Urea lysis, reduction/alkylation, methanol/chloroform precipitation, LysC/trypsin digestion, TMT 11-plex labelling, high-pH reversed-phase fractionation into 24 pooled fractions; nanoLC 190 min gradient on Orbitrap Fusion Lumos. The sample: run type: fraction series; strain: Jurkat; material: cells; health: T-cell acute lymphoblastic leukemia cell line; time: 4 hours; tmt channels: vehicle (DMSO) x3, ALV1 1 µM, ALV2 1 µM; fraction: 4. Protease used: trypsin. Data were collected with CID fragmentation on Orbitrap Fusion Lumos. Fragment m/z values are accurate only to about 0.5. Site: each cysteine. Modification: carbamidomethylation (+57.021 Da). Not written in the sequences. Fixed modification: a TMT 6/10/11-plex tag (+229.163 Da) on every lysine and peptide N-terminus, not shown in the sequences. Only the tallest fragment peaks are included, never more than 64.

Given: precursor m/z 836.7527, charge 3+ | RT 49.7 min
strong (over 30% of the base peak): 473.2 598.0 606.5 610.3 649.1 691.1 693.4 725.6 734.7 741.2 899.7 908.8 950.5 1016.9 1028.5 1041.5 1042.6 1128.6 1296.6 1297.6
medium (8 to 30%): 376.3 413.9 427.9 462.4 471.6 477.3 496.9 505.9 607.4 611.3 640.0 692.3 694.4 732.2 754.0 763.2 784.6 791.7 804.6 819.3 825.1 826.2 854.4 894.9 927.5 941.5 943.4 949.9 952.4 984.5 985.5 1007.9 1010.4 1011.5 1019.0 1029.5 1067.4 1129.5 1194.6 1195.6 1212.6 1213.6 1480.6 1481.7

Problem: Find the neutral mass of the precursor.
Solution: 2507.236 Da. Working: subtract the proton mass 1.00728 from the m/z, then multiply by 3.

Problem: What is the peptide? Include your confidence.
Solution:
#1 AGDHPFSSPSPASGGSFSETK (firm)

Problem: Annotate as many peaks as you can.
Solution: 376.3: y1; 427.9: b6^2; 473.2: b3; 477.3: y2; 598.0: b10-H2O^2; 606.5: y3 or b10^2; 610.3: b4; 611.3: b4 M+1; 649.1: y11^2; 691.1: b12^2; 693.4: y4; 694.4: y4 M+1; 734.7: b13^2; 741.2: y13^2; 754.0: b14-H2O^2; 763.2: b14^2; 784.6: y14^2; 791.7: b15^2; 854.4: b6; 908.8: b17^2; 927.5: y6; 941.5: b7; 949.9: y17^2; 952.4: b18^2; 984.5: y7; 1010.4: b8-H2O; 1011.5: b8-H2O M+1; 1016.9: b19^2; 1028.5: b8; 1029.5: b8 M+1; 1041.5: y8; 1042.6: y8 M+1; 1128.6: y9; 1129.5: y9 M+1; 1194.6: b10-H2O; 1212.6: b10; 1296.6: y11; 1480.6: y13; 1481.7: y13 M+1

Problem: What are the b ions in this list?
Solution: b3, b4, b6, b7, b8, b10, b12, b13, b14, b15, b17, b18 and b19.

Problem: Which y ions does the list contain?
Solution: y1, y2, y4, y6, y7, y8, y9, y11, y13, y14 and y17.

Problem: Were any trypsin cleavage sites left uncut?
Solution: The peptide contains none.